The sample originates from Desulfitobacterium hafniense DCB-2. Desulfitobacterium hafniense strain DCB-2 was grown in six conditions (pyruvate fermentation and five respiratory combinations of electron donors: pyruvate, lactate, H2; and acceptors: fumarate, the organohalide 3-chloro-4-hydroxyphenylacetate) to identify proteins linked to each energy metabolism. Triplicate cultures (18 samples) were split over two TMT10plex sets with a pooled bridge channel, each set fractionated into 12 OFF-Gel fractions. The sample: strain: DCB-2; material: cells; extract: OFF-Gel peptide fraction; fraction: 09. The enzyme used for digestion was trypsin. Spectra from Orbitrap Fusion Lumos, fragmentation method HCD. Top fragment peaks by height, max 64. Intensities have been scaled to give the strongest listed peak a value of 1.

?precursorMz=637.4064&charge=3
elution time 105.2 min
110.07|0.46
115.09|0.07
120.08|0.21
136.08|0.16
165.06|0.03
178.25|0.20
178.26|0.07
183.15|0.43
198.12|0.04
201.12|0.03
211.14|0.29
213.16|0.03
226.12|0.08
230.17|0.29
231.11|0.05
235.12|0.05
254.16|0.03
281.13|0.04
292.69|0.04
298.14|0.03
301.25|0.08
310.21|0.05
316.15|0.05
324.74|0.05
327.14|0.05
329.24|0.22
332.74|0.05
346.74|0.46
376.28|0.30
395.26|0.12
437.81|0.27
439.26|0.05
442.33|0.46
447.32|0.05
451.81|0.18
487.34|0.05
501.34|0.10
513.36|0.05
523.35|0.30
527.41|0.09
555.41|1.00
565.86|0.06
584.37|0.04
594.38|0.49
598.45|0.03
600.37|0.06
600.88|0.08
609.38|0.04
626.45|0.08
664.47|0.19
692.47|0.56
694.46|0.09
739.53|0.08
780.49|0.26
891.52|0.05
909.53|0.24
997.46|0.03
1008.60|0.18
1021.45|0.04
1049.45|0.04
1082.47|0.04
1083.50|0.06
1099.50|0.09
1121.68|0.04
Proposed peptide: [+229.1629]-VLLHPLVESVAFK[+229.1629] - secure
Elemental formula: C86[13C]8H154N18[15N]2O21
Precursor error: +8.7 ppm
Backbone bonds with an ion: 12 of 12
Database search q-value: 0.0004
Species: Desulfitobacterium hafniense
Observed mass: 1909.197 Da
Stretches of unproven order: none
Marked peaks: 110.07 = imm. H | 120.08 = imm. F | 183.15 = PL-CO internal | 211.14 = PL internal | 213.16 = LV internal | 230.17 = intact tag | 235.12 = HP internal | 298.14 = VES-H2O internal | 301.25 = a1 | 310.21 = PLV internal | 316.15 = VES internal | 329.24 = b1 | 346.74 = b4^2 | 376.28 = y1 | 395.26 = b5^2 | 439.26 = PLVE internal | 442.33 = b2 | 451.81 = b6^2 | 501.34 = b7^2 | 523.35 = y2 | 527.41 = a3 | 555.41 = b3 | 565.86 = b8^2 | 594.38 = y3 | 600.37 = b9-H2O^2 | 600.88 = b9-H2O^2 M+1 | 609.38 = b9^2 | 664.47 = a4 | 692.47 = b4 | 780.49 = y5 | 891.52 = y6-H2O | 909.53 = y6 | 1008.60 = y7 | 1121.68 = y8